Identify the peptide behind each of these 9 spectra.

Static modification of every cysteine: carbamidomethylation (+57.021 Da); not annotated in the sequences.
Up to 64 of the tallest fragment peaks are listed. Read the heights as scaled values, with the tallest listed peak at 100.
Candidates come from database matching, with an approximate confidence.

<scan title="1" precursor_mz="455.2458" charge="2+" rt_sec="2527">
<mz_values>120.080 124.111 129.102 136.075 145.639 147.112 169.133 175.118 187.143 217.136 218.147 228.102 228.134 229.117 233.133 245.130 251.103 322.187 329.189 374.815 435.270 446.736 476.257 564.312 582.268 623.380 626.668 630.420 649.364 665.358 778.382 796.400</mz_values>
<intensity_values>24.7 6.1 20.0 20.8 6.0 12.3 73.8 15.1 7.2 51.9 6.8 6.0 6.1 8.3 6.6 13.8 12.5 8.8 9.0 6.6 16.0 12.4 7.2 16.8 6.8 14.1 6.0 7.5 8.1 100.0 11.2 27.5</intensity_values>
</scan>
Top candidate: LMTELFR
Chance of being right: 0.99
Peaks accounted for:
ion	m/z
y1	175.118
y2	322.187
y3	435.270
y4	564.312
y5	665.358
y6	796.400
b2	245.130
y6-H2O	778.382
a2	217.136
prec-NH3++	446.736
imm F	120.080

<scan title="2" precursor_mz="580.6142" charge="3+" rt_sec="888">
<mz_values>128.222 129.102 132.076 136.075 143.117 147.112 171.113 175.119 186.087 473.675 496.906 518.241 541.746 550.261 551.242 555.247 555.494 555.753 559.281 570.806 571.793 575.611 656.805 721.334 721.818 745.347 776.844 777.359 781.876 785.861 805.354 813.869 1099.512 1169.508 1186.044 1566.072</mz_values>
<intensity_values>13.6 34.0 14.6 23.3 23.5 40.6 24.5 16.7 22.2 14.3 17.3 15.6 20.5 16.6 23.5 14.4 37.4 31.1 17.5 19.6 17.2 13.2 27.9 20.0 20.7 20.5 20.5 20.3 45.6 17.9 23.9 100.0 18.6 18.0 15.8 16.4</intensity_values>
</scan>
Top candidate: LGQENVQEKM[Oxidation]EQYK
Chance of being right: 0.90
Peaks accounted for:
ion	m/z
y1	147.112
y8	1099.512
y8++	550.261
y10++	656.805
y11++	721.334
y13++	813.869
b2	171.113
y1-H2O	129.102
y8-NH3++	541.746
y12-NH3++	776.844
y13-CH4SO++	781.876
y13-NH3++	805.354
a2	143.117
prec-CH4SO+++	559.281
GQ internal	186.087
imm Y	136.075

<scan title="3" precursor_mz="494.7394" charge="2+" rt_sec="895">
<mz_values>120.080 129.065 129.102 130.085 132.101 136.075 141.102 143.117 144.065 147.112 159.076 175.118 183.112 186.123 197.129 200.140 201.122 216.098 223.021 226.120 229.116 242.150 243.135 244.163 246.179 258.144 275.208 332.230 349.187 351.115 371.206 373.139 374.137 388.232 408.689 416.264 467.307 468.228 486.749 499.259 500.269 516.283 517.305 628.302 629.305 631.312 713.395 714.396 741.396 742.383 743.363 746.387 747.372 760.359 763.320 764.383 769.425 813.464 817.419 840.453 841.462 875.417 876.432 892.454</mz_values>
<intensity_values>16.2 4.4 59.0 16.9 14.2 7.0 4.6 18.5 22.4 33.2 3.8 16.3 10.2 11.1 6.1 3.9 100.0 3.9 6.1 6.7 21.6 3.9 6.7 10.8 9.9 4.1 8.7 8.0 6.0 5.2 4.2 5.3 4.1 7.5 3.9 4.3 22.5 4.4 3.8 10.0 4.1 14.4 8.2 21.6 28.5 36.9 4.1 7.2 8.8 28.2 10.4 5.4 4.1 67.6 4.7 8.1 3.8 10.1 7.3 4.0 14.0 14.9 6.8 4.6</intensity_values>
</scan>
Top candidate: DLEDQNVR
Chance of being right: 0.98
Peaks accounted for:
ion	m/z
y1	175.118
y3	388.232
y4	516.283
y5	631.312
y6	760.359
b2	229.116
y3-NH3	371.206
y4-NH3	499.259
a2	201.122

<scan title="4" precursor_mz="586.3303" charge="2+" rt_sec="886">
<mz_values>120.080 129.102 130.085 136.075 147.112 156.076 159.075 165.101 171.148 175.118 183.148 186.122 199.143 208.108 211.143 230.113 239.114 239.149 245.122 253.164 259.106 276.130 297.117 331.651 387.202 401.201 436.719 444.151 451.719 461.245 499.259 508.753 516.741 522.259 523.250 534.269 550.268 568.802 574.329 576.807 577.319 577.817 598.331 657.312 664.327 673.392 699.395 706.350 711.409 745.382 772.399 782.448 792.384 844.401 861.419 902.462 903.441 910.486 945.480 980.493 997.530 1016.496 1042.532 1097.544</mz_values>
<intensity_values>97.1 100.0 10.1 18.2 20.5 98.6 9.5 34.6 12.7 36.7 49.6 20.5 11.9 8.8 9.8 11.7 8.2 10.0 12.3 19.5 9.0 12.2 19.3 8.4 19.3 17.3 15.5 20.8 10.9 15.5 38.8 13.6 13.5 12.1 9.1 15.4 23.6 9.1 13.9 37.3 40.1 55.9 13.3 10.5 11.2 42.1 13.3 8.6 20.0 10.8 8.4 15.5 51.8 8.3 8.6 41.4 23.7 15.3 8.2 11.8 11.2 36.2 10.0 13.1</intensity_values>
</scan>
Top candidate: LRNDVIAQSR
Chance of being right: 0.99
Peaks accounted for:
ion	m/z
y1	175.118
y4	461.245
y5	574.329
y6	673.392
y8	902.462
b4	499.259
b5	598.331
b6	711.409
b7	782.448
b9	997.530
y2-NH3	245.122
b2-NH3	253.164
prec-H2O++	577.319
prec-NH3++	577.817

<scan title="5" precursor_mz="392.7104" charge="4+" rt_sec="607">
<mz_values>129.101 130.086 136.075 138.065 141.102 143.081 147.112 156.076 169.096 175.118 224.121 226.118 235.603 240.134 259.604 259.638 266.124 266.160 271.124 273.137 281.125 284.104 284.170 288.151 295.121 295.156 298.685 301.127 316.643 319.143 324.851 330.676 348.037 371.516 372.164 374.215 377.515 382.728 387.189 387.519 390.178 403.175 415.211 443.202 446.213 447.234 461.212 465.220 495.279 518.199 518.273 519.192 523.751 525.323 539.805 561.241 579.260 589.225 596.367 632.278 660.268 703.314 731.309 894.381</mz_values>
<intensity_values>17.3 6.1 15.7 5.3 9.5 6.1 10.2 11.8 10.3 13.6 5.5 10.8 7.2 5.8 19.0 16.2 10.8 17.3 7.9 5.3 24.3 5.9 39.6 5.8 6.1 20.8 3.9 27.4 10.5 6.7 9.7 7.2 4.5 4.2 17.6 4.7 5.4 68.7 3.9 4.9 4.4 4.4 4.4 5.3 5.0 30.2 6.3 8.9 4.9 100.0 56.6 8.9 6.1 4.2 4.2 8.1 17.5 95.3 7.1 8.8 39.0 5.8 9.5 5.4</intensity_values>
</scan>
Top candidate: HQAQNPQPAAPPRR
Chance of being right: 0.99
Peaks accounted for:
ion	m/z
y1	175.118
y4	525.323
y5	596.367
y5++	298.685
y7++	382.728
y9++	495.279
b2	266.124
b4	465.220
b5	579.260
y7-NH3++	374.215
b5-H2O++	281.125

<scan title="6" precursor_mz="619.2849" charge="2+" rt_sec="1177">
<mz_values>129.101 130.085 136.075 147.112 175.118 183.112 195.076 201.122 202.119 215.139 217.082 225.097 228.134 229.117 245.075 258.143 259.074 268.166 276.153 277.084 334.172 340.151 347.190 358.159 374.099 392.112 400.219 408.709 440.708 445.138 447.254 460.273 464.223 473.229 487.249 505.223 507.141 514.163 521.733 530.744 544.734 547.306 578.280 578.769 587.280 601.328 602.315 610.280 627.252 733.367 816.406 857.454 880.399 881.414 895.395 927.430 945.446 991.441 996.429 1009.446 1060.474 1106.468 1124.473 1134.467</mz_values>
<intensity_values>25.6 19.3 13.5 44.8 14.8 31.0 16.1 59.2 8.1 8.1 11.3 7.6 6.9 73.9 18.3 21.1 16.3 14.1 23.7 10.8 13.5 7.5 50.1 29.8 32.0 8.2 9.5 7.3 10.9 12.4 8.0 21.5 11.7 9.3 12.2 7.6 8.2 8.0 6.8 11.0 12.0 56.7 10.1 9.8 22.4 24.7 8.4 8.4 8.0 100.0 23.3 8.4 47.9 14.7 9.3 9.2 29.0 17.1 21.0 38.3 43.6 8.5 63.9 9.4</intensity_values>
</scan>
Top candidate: LDEM[Oxidation]DASLAEK
Chance of being right: 0.99
Peaks accounted for:
ion	m/z
y1	147.112
y2	276.153
y3	347.190
y4	460.273
y5	547.306
y7	733.367
y8	880.399
y8++	440.708
y9	1009.446
y9++	505.223
y10	1124.473
b2	229.117
b3	358.159
y1-H2O	129.101
y1-NH3	130.085
y2-H2O	258.143
y8-CH4SO	816.406
y8-CH4SO++	408.709
y9-CH4SO	945.446
y9-H2O	991.441
y9-CH4SO++	473.229
y10-CH4SO	1060.474
y10-H2O	1106.468
b3-H2O	340.151
a2	201.122
prec-CH4SO++	587.280
prec-H2O++	610.280
DE-CO internal	217.082
DE internal	245.075
EM[Oxidation]-H2O internal	259.074
EM[Oxidation] internal	277.084
DEM[Oxidation]-H2O internal	374.099
DEM[Oxidation] internal	392.112

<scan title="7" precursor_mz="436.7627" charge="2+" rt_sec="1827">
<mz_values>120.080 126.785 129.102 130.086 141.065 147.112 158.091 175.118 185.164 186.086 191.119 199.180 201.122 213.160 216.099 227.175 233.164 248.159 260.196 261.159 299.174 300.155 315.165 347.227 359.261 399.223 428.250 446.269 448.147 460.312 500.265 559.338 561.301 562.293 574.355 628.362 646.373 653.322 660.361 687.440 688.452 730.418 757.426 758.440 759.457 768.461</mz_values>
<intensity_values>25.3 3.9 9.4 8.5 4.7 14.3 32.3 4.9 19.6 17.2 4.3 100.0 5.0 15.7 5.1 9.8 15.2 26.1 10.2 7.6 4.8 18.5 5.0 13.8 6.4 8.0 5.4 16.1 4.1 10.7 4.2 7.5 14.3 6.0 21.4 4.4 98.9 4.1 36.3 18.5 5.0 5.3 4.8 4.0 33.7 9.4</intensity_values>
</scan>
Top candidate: NAISQVLK
Chance of being right: 0.98
Peaks accounted for:
ion	m/z
y1	147.112
y2	260.196
y3	359.261
y5	574.355
y6	687.440
b2	186.086
b3	299.174
y1-H2O	129.102
y1-NH3	130.086
a2	158.091
prec-NH3++	428.250

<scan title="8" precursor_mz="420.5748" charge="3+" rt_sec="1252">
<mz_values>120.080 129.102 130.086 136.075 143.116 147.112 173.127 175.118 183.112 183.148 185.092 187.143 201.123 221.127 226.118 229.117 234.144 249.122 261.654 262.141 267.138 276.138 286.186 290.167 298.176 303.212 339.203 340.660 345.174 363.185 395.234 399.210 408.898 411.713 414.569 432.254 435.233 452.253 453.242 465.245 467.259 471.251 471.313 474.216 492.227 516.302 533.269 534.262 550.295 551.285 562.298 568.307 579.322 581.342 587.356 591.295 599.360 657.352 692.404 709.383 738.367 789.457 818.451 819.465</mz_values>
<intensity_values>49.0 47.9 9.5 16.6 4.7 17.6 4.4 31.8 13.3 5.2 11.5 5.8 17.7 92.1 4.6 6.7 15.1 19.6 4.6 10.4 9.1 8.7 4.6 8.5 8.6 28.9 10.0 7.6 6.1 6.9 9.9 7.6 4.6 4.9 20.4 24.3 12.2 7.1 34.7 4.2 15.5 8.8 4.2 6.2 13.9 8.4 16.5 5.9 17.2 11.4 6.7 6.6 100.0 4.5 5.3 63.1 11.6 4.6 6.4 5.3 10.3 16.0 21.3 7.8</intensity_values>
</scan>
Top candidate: EVKNPLFEKR
Chance of being right: 0.99
Peaks accounted for:
ion	m/z
y1	175.118
y2	303.212
y3	432.254
y4	579.322
y4++	290.167
y5	692.404
y6	789.457
y6++	395.234
y7++	452.253
y8++	516.302
b2	229.117
b4	471.251
b5	568.307
y2-NH3	286.186
y4-NH3	562.298
b3-H2O	339.203
b4-H2O	453.242
b5-H2O	550.295
b5-NH3	551.285
a2	201.123
prec-H2O+++	414.569
imm F	120.080

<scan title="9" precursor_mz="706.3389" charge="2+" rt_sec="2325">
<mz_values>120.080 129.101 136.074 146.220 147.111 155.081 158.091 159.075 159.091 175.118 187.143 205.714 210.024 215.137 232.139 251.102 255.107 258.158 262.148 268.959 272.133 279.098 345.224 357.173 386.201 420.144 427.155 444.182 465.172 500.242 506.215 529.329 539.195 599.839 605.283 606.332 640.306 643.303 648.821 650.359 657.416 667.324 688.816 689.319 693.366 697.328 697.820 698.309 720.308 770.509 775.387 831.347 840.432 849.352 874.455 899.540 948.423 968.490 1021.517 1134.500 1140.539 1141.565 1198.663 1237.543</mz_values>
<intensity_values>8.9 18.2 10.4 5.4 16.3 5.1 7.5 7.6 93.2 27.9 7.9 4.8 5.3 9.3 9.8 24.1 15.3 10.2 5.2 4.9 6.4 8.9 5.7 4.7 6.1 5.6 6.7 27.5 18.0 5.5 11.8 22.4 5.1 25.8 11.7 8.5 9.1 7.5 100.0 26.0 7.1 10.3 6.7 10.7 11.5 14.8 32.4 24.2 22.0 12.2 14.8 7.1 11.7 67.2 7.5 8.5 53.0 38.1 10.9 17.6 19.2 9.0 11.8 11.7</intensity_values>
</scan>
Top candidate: DRGDQFSFNLGR
Chance of being right: 0.99
Peaks accounted for:
ion	m/z
y1	175.118
y2	232.139
y3	345.224
y5	606.332
y6	693.366
y7	840.432
y8	968.490
y10	1140.539
y11++	648.821
b2	272.133
b4	444.182
b11	1237.543
y1-NH3	158.091
y11-NH3++	640.306
b2-NH3	255.107
b4-NH3	427.155
prec-H2O++	697.328
prec-NH3++	697.820
imm F	120.080

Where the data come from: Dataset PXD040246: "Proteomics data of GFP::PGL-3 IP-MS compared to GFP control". Sample: Caenorhabditis elegans. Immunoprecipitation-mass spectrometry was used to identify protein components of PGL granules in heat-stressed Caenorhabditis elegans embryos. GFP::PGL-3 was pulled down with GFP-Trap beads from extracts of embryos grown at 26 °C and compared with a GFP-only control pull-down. Enzymatic digestion was performed using trypsin. The mass spectrometer used was Orbitrap Exploris 480, with HCD as the fragmentation method.